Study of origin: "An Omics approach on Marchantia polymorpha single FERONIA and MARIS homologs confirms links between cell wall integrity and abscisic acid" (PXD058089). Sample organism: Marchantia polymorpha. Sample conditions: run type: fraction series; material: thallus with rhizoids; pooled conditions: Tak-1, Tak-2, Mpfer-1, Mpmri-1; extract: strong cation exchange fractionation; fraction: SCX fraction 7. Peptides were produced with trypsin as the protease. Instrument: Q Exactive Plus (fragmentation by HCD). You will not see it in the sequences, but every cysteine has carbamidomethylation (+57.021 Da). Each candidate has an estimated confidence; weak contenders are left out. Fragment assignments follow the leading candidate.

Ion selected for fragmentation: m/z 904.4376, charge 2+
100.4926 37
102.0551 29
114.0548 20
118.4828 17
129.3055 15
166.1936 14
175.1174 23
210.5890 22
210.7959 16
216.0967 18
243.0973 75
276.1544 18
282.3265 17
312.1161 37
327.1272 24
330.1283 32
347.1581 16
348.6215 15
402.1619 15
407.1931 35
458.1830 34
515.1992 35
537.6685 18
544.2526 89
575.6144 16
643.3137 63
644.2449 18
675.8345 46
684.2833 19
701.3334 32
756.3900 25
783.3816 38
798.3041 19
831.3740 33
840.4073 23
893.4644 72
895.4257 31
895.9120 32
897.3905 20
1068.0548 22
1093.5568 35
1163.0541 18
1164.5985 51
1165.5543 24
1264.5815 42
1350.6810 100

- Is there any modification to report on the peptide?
  Yes - acetylation on the N-terminus.

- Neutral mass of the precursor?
  Applying (m/z − 1.00728) × 2 yields 1806.861 Da.

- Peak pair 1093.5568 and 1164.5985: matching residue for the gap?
  Peak-to-peak difference 71.0417; matches alanine (A), residue mass 71.0371.

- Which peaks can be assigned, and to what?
  102.0551,immonium E
114.0548,b1
216.0967,int SQ
243.0973,b2
276.1544,y2
312.1161,b3-H2O
330.1283,b3
402.1619,int ESQG
407.1931,y3
458.1830,b4
515.1992,b5
544.2526,y4
643.3137,y5
644.2449,b6
675.8345,y12++
701.3334,b13++
756.3900,y6
783.3816,y14++
831.3740,b15++
893.4644,y7
895.4257,parent-H2O++
895.9120,parent-NH3++
897.3905,b9-H2O
1093.5568,y9
1164.5985,y10
1165.5543,b11
1350.6810,y12

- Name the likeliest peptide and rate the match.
  1. [Acetyl]-AESQGEATVHIVHMEK - 0.99

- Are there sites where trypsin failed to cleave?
  There are none.

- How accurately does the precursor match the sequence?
  Calculation gives m/z 904.4358, hence an error of +2.0 ppm.

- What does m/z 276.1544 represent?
  The ion y2 accounts for m/z 276.1544: the last 2 residues (EK), charge 1+.

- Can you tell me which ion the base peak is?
  m/z 1350.6810 represents y12, namely the last 12 residues (GEATVHIVHMEK), charge 1+.